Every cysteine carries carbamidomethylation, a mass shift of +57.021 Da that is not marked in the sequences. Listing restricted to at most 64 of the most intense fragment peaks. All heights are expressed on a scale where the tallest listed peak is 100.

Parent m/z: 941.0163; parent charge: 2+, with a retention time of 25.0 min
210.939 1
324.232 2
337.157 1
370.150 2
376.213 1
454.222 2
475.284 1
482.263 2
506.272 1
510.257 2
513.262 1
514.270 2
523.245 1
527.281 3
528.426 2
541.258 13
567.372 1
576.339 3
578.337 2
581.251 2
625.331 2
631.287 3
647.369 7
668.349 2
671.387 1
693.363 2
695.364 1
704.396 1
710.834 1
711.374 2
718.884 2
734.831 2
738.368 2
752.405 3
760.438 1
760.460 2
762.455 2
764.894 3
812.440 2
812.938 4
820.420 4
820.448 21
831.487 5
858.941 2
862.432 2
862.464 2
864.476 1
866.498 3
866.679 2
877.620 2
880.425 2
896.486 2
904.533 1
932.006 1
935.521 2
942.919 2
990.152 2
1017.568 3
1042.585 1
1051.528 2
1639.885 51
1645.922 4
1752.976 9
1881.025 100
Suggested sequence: AGLPDSPILDAAIATVQTK - 99%
PTMs: none
Calculated monoisotopic mass: 1880.0255 Da
Matched intensity: 72%
Cleavages seen: 11 of 18
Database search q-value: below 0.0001
Protein: Glutamate--tRNA ligase (gltX, B2UN91)
Residues: 305-323
Precursor neutral mass: 1880.018 Da
Order taken from the database: A1-G2, P4-D5, P7-L9, D10-A11, Q17-K19
Matched peaks:
210.939 1 n/a
324.232 2 n/a
337.157 1 n/a
370.150 2 n/a
376.213 1 y3
454.222 2 b5
475.284 1 y4
482.263 2 n/a
506.272 1 n/a
510.257 2 internal PDSPI
513.262 1 a6
514.270 2 n/a
523.245 1 b6-H2O
527.281 3 n/a
528.426 2 n/a
541.258 13 b6
567.372 1 n/a
576.339 3 y5
578.337 2 n/a
581.251 2 n/a
625.331 2 n/a
631.287 3 n/a
647.369 7 y6
668.349 2 n/a
671.387 1 n/a
693.363 2 n/a
695.364 1 n/a
704.396 1 n/a
710.834 1 n/a
711.374 2 n/a
718.884 2 n/a
734.831 2 n/a
738.368 2 n/a
752.405 3 n/a
760.438 1 n/a
760.460 2 y7
762.455 2 n/a
764.894 3 n/a
812.440 2 n/a
812.938 4 n/a
820.420 4 n/a
820.448 21 y16^2
831.487 5 y8
858.941 2 n/a
862.432 2 n/a
862.464 2 n/a
864.476 1 b9
866.498 3 n/a
866.679 2 n/a
877.620 2 n/a
880.425 2 n/a
896.486 2 y18-H2O^2
904.533 1 n/a
932.006 1 parent-H2O^2
935.521 2 n/a
942.919 2 n/a
990.152 2 n/a
1017.568 3 y10
1042.585 1 n/a
1051.528 2 n/a
1639.885 51 y16
1645.922 4 n/a
1752.976 9 y17
1881.025 100 parent

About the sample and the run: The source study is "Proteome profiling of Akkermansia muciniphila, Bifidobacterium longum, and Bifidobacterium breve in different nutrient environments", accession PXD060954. Material from Akkermansia muciniphila ATCC BAA-835 was analysed. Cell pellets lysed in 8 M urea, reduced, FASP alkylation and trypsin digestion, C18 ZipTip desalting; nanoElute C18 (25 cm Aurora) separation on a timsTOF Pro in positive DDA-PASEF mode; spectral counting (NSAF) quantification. Sample details: strain: ATCC BAA-835; treatment: monoculture; medium: BHI base medium; material: cell pellet; time: 24 h. Digested with trypsin. The spectra were recorded on timsTOF Pro.